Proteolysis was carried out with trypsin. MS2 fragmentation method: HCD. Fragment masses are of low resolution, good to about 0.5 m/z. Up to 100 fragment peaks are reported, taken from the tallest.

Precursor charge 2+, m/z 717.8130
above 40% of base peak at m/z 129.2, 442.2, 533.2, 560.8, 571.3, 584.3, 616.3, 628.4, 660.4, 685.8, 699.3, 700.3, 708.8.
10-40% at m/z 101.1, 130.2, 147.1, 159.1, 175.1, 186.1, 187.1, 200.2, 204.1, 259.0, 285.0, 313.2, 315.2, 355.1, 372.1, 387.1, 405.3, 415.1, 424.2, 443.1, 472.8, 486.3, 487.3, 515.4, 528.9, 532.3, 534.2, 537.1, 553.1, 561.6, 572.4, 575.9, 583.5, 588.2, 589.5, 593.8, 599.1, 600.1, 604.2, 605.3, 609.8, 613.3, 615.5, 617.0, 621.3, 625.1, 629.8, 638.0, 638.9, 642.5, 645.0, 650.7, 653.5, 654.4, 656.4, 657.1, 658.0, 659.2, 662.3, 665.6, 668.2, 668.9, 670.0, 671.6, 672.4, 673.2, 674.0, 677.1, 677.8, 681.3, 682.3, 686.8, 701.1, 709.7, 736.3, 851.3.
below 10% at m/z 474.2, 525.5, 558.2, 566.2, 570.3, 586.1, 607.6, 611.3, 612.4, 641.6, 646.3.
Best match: DAQGPDDAKM[Oxidation]NEK
ID confidence: 0.99
Could also be: none close
Chemical formula: C56H91N17O25S
Monoisotopic mass: 1433.6093 Da
Mass error: +1.5 ppm
Matched intensity: 23%
Bond coverage: 7 of 12
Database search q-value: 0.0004
Annotation: 129.2: y1-H2O; 147.1: y1; 159.1: a2; 315.2: b3; 372.1: b4; 560.8: y10++; 584.3: b6; 660.4: y12++; 665.6: y5; 681.3: b7-H2O; 682.3: b7-NH3; 699.3: b7; 708.8: precursor-H2O++; 736.3: y6